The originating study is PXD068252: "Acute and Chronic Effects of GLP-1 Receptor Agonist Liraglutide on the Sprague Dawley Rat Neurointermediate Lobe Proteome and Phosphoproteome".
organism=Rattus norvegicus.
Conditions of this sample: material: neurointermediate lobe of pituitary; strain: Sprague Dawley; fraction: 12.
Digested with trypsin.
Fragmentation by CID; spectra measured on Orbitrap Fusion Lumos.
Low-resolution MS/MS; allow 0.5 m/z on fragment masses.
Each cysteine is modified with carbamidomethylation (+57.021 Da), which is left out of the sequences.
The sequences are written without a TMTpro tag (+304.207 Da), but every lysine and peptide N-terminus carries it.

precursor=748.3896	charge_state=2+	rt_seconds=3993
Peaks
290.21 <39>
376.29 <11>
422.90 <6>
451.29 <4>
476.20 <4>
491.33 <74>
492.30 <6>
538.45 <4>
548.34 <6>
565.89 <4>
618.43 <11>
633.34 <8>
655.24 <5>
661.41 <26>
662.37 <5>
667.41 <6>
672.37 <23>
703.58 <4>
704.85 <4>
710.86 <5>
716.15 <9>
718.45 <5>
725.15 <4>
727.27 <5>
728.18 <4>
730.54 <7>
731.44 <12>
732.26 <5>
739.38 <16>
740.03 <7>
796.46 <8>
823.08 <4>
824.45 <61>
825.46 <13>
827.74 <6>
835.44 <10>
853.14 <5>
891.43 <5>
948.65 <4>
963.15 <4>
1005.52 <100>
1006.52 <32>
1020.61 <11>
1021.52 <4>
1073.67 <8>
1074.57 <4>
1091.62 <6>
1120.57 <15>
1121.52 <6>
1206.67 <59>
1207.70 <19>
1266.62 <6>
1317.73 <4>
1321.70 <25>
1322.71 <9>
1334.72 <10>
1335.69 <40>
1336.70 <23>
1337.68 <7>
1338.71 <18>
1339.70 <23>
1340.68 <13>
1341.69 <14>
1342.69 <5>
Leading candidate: ADGLYPVADDR
P(correct): 0.99
Mods: only the fixed ones; Formula: C59[13C]7H103N15[15N]2O22; Precursor error: +0.5 ppm; Intensity explained: 68%; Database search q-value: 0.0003
Fragment annotation:
mz,ion
1005.52,y9
491.33,b2
824.45,b5
1206.67,b9
290.21,y2
1006.52,y9 isotope
661.41,b4
1321.70,b10
672.37,y6
1207.70,b9 isotope
739.38,parent-H2O^2+
1120.57,y10
825.46,b5 isotope
1020.61,b7
376.29,b1
835.44,y7
1322.71,b10 isotope
633.34,a4
796.46,a5
1073.67,b8-H2O
548.34,b3
492.30,b2 isotope
1091.62,b8
1121.52,y10 isotope
655.24,y6-NH3
662.37,b4 isotope
948.65,y8
1074.57,b8-H2O isotope
476.20,y4
1021.52,b7 isotope